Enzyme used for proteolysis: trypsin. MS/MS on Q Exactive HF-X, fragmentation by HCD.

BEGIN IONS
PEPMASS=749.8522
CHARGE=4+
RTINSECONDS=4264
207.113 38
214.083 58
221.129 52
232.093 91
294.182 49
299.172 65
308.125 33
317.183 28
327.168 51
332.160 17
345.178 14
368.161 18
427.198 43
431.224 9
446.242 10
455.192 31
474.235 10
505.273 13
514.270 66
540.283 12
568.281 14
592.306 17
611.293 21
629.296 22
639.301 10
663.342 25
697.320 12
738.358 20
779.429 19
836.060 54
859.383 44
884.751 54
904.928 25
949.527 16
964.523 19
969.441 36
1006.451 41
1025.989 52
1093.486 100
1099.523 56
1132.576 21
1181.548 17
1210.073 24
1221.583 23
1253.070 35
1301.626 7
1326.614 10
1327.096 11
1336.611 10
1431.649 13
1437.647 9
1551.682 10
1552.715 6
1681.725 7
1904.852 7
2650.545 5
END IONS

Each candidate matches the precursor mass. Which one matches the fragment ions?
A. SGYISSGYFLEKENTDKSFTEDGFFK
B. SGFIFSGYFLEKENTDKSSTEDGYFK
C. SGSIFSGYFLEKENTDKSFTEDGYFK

The answer is C. Match counts for b and y ions: 4 for A, 7 for B and 20 for C.

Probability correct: 0.99
Assignments: 214.083: b3-H2O; 232.093: b3; 294.182: y2; 308.125: int SGY; 317.183: a4; 327.168: b4-H2O; 345.178: b4; 368.161: int GYF; 455.192: int FSGY; 474.235: b5-H2O; 514.270: y4; 611.293: y10^2+; 629.296: y5; 859.383: y7; 884.751: y22^3+; 904.928: y15^2+; 969.441: y16^2+; 1006.451: y8; 1025.989: y17^2+; 1093.486: y9; 1099.523: y18^2+; 1221.583: y10; 1253.070: y21^2+; 1326.614: y22^2+; 1336.611: y11; 1437.647: y12; 1551.682: y13